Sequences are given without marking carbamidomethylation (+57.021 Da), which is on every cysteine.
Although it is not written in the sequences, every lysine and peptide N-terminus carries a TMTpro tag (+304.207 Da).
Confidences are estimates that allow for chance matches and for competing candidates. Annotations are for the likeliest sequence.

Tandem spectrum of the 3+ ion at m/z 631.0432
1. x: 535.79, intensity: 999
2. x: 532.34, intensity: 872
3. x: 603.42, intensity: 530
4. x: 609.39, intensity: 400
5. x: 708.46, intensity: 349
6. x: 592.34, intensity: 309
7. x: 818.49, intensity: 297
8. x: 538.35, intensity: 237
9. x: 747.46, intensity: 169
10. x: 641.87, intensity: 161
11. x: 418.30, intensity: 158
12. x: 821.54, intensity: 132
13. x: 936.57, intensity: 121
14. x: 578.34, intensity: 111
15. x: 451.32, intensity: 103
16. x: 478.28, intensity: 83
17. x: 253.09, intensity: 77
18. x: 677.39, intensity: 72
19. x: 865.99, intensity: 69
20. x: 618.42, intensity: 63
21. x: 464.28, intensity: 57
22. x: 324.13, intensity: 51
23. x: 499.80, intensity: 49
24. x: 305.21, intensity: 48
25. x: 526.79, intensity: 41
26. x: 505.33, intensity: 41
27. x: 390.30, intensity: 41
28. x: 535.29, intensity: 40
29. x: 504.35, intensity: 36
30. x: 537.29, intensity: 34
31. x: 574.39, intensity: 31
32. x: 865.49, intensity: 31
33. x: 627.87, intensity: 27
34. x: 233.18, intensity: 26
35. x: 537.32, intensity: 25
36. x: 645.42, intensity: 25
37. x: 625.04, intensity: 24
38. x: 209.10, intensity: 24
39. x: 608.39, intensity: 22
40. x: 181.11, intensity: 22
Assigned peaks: 451.32 y_1 +K, 538.35 y_2 +S, 609.39 y_3 +A, 708.46 y_4 +V, 821.54 y_5 +I, 936.57 y_6 +D, 537.32 y_7++ +H, 505.33 b_2 +SL, 618.42 b_3 +L, 747.46 b_4 +E, 818.49 b_5 +A, 478.28 b_6++ +H, 535.79 b_7++ +D, 592.34 b_8++ +I, 641.87 b_9++ +V, 677.39 b_10++ +A, 526.79 b_7-H2O++, 625.04 p-H2O+++, 181.11 AH-CO internal, 209.10 AH internal, 253.09 HD internal, 324.13 AHD internal, 305.21 tag ion
Ranked matches:
#1 SLLEAHDIVASK, probability 98%
Theoretical neutral mass: 1890.1072 Da | Explained intensity: 64% | Bond coverage: 10 of 11 | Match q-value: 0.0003 | Measured neutral mass: 1890.108 Da | Cleavage: one end was not made by the enzyme

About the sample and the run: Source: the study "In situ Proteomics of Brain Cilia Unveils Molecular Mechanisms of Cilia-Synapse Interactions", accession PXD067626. Species of origin: Mus musculus. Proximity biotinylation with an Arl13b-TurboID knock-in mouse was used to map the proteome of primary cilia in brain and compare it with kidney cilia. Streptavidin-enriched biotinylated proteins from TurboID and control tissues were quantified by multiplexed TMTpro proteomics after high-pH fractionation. Sample details: extract: streptavidin-enriched biotinylated proteins; fraction: fraction 7. The digest was prepared with trypsin. The peptide ions were fragmented by HCD.